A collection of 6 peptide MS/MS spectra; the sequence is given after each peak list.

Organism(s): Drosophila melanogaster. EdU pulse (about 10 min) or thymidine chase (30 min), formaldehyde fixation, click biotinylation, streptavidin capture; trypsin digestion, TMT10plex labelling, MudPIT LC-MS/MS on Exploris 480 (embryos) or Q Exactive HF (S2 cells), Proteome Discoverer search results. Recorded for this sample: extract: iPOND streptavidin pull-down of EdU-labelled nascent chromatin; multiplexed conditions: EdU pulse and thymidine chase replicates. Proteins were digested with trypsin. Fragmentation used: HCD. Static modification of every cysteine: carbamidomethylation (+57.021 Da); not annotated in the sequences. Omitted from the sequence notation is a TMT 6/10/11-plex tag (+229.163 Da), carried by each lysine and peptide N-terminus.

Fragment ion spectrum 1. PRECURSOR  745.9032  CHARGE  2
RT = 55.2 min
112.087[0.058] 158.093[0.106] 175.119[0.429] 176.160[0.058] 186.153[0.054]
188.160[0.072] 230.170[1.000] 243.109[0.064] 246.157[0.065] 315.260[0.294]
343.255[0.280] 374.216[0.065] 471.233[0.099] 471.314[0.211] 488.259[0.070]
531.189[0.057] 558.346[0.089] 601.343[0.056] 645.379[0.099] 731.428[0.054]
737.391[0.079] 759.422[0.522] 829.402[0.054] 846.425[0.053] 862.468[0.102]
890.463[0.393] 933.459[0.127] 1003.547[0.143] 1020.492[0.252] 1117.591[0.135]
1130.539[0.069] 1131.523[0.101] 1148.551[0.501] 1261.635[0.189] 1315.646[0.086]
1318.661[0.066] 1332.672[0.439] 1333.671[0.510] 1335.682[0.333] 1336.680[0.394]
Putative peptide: IQSSNMLNQAR
Confidence in the match: 99%
Next best: n/a
What each peak is:
112.087[0.058](R-NH3 immonium) 158.093[0.106](y1-NH3+) 175.119[0.429](y1+) 176.160[0.058](unknown) 186.153[0.054](unknown)
188.160[0.072](unknown) 230.170[1.000](intact tag) 243.109[0.064](internal NQ) 246.157[0.065](y2+) 315.260[0.294](a1+)
343.255[0.280](b1+) 374.216[0.065](y3+) 471.233[0.099](y4-NH3+) 471.314[0.211](b2+) 488.259[0.070](y4+)
531.189[0.057](unknown) 558.346[0.089](b3+) 601.343[0.056](y5+) 645.379[0.099](b4+) 731.428[0.054](a5+)
737.391[0.079](precursor-NH3++) 759.422[0.522](b5+) 829.402[0.054](y7-NH3+) 846.425[0.053](y7+) 862.468[0.102](a6+)
890.463[0.393](b6+) 933.459[0.127](y8+) 1003.547[0.143](b7+) 1020.492[0.252](y9+) 1117.591[0.135](b8+)
1130.539[0.069](y10-H2O+) 1131.523[0.101](y10-NH3+) 1148.551[0.501](y10+) 1261.635[0.189](unknown) 1315.646[0.086](unknown)
1318.661[0.066](unknown) 1332.672[0.439](unknown) 1333.671[0.510](unknown) 1335.682[0.333](unknown) 1336.680[0.394](unknown)

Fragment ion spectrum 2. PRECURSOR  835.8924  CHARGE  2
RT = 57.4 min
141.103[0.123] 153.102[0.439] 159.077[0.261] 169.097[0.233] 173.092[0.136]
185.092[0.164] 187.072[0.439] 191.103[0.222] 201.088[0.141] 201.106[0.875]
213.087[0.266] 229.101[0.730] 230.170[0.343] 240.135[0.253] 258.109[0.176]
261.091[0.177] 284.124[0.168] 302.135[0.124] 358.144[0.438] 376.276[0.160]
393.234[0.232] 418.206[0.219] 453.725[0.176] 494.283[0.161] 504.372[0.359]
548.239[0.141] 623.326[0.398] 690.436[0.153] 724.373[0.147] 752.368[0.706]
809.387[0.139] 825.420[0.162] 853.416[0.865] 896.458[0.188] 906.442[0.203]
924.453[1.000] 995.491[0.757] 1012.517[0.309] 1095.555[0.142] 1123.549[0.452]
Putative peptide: YTEETAAQPMETA
Confidence in the match: 99%
Next best: n/a
What each peak is:
141.103[0.123](unknown) 153.102[0.439](unknown) 159.077[0.261](unknown) 169.097[0.233](unknown) 173.092[0.136](y2-H2O+)
185.092[0.164](unknown) 187.072[0.439](unknown) 191.103[0.222](y2+) 201.088[0.141](unknown) 201.106[0.875](internal PM-CO)
213.087[0.266](unknown) 229.101[0.730](internal PM) 230.170[0.343](intact tag) 240.135[0.253](unknown) 258.109[0.176](unknown)
261.091[0.177](internal ME) 284.124[0.168](unknown) 302.135[0.124](y3-H2O+) 358.144[0.438](internal PME) 376.276[0.160](unknown)
393.234[0.232](b1+) 418.206[0.219](unknown) 453.725[0.176](unknown) 494.283[0.161](b2+) 504.372[0.359](unknown)
548.239[0.141](y5+) 623.326[0.398](b3+) 690.436[0.153](unknown) 724.373[0.147](a4+) 752.368[0.706](b4+)
809.387[0.139](unknown) 825.420[0.162](a5+) 853.416[0.865](b5+) 896.458[0.188](a6+) 906.442[0.203](b6-H2O+)
924.453[1.000](b6+) 995.491[0.757](b7+) 1012.517[0.309](unknown) 1095.555[0.142](a8+) 1123.549[0.452](b8+)

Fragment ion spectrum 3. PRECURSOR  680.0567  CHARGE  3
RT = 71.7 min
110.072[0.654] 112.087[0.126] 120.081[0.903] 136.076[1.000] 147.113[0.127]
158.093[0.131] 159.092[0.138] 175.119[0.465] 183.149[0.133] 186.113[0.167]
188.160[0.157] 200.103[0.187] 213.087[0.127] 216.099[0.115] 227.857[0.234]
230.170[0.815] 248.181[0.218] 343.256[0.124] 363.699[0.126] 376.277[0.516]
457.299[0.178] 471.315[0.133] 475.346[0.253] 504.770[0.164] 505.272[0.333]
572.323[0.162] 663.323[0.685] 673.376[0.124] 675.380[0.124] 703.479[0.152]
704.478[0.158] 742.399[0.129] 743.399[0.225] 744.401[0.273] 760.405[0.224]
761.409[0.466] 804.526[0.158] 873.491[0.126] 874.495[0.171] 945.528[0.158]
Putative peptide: QVDTSIAQYTGGLVK
Confidence in the match: 99%
Next best: n/a
What each peak is:
110.072[0.654](unknown) 112.087[0.126](unknown) 120.081[0.903](unknown) 136.076[1.000](Y immonium) 147.113[0.127](unknown)
158.093[0.131](unknown) 159.092[0.138](unknown) 175.119[0.465](unknown) 183.149[0.133](unknown) 186.113[0.167](unknown)
188.160[0.157](unknown) 200.103[0.187](unknown) 213.087[0.127](unknown) 216.099[0.115](internal TGG) 227.857[0.234](unknown)
230.170[0.815](intact tag) 248.181[0.218](unknown) 343.256[0.124](unknown) 363.699[0.126](unknown) 376.277[0.516](y1+)
457.299[0.178](b2+) 471.315[0.133](unknown) 475.346[0.253](y2+) 504.770[0.164](unknown) 505.272[0.333](unknown)
572.323[0.162](b3+) 663.323[0.685](unknown) 673.376[0.124](b4+) 675.380[0.124](unknown) 703.479[0.152](unknown)
704.478[0.158](unknown) 742.399[0.129](b5-H2O+) 743.399[0.225](unknown) 744.401[0.273](unknown) 760.405[0.224](b5+)
761.409[0.466](unknown) 804.526[0.158](unknown) 873.491[0.126](b6+) 874.495[0.171](unknown) 945.528[0.158](unknown)

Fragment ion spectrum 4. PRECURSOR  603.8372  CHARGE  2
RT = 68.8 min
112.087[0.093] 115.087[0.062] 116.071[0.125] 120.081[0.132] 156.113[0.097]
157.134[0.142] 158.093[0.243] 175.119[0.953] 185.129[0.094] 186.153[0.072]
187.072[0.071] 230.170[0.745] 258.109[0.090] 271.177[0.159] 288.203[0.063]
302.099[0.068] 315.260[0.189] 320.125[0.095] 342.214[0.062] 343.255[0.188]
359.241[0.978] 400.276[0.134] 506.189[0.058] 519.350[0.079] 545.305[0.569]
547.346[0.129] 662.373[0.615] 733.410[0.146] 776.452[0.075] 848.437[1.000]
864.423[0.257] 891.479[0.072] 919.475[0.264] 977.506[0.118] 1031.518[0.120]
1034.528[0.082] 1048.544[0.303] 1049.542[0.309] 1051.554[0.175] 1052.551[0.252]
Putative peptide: LGFDADALR
Confidence in the match: 99%
Next best: n/a
What each peak is:
112.087[0.093](R-NH3 immonium) 115.087[0.062](unknown) 116.071[0.125](unknown) 120.081[0.132](F immonium) 156.113[0.097](unknown)
157.134[0.142](internal AL-CO) 158.093[0.243](y1-NH3+) 175.119[0.953](y1+) 185.129[0.094](internal AL) 186.153[0.072](unknown)
187.072[0.071](internal DA) 230.170[0.745](intact tag) 258.109[0.090](internal ADA) 271.177[0.159](y2-NH3+) 288.203[0.063](y2+)
302.099[0.068](internal DAD) 315.260[0.189](a1+) 320.125[0.095](internal GFD) 342.214[0.062](y3-NH3+) 343.255[0.188](b1+)
359.241[0.978](y3+) 400.276[0.134](b2+) 506.189[0.058](unknown) 519.350[0.079](a3+) 545.305[0.569](y5+)
547.346[0.129](b3+) 662.373[0.615](b4+) 733.410[0.146](b5+) 776.452[0.075](unknown) 848.437[1.000](b6+)
864.423[0.257](y8+) 891.479[0.072](a7+) 919.475[0.264](b7+) 977.506[0.118](unknown) 1031.518[0.120](unknown)
1034.528[0.082](unknown) 1048.544[0.303](unknown) 1049.542[0.309](unknown) 1051.554[0.175](unknown) 1052.551[0.252](unknown)

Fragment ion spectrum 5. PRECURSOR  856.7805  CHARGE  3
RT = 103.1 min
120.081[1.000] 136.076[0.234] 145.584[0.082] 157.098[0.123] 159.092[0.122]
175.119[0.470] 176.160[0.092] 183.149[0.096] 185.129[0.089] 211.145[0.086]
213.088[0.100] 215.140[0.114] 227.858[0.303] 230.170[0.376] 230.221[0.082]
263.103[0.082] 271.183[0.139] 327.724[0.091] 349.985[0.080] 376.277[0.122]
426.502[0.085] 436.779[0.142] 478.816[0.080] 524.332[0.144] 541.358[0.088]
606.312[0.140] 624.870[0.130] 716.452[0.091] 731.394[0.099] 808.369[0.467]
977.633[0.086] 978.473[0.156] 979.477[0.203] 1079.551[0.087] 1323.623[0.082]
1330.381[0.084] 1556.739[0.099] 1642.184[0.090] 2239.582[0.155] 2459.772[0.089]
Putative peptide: FNDSDIGVEDFLDAFLPIRR
Confidence in the match: 90%
Next best: n/a
What each peak is:
120.081[1.000](F immonium) 136.076[0.234](unknown) 145.584[0.082](unknown) 157.098[0.123](internal GV) 159.092[0.122](unknown)
175.119[0.470](y1+) 176.160[0.092](unknown) 183.149[0.096](internal LP-CO) 185.129[0.089](unknown) 211.145[0.086](internal LP)
213.088[0.100](unknown) 215.140[0.114](unknown) 227.858[0.303](unknown) 230.170[0.376](intact tag) 230.221[0.082](unknown)
263.103[0.082](internal DF) 271.183[0.139](y4++) 327.724[0.091](y5++) 349.985[0.080](unknown) 376.277[0.122](unknown)
426.502[0.085](unknown) 436.779[0.142](y7++) 478.816[0.080](unknown) 524.332[0.144](y4-NH3+) 541.358[0.088](y4+)
606.312[0.140](b3+) 624.870[0.130](unknown) 716.452[0.091](unknown) 731.394[0.099](unknown) 808.369[0.467](b5+)
977.633[0.086](unknown) 978.473[0.156](b7+) 979.477[0.203](unknown) 1079.551[0.087](unknown) 1323.623[0.082](unknown)
1330.381[0.084](unknown) 1556.739[0.099](unknown) 1642.184[0.090](unknown) 2239.582[0.155](unknown) 2459.772[0.089](unknown)

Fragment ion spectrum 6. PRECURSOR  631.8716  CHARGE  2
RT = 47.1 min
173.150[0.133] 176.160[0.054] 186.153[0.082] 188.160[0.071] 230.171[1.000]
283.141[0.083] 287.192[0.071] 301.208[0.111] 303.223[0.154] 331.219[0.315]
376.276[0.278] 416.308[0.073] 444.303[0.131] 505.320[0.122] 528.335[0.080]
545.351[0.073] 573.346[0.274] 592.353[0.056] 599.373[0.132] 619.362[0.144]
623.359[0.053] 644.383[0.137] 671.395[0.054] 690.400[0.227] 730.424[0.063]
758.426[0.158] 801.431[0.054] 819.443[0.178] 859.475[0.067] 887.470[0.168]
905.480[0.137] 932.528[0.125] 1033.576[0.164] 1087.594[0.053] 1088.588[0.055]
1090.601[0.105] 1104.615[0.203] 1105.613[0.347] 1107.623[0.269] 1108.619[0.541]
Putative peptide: TIEANEK
Confidence in the match: 99%
Next best: n/a
What each peak is:
173.150[0.133](unknown) 176.160[0.054](unknown) 186.153[0.082](unknown) 188.160[0.071](unknown) 230.171[1.000](intact tag)
283.141[0.083](unknown) 287.192[0.071](unknown) 301.208[0.111](unknown) 303.223[0.154](a1+) 331.219[0.315](b1+)
376.276[0.278](y1+) 416.308[0.073](a2+) 444.303[0.131](b2+) 505.320[0.122](y2+) 528.335[0.080](unknown)
545.351[0.073](a3+) 573.346[0.274](b3+) 592.353[0.056](unknown) 599.373[0.132](unknown) 619.362[0.144](y3+)
623.359[0.053](precursor-NH3++) 644.383[0.137](b4+) 671.395[0.054](unknown) 690.400[0.227](y4+) 730.424[0.063](unknown)
758.426[0.158](b5+) 801.431[0.054](y5-H2O+) 819.443[0.178](y5+) 859.475[0.067](a6+) 887.470[0.168](b6+)
905.480[0.137](unknown) 932.528[0.125](y6+) 1033.576[0.164](unknown) 1087.594[0.053](unknown) 1088.588[0.055](unknown)
1090.601[0.105](unknown) 1104.615[0.203](unknown) 1105.613[0.347](unknown) 1107.623[0.269](unknown) 1108.619[0.541](unknown)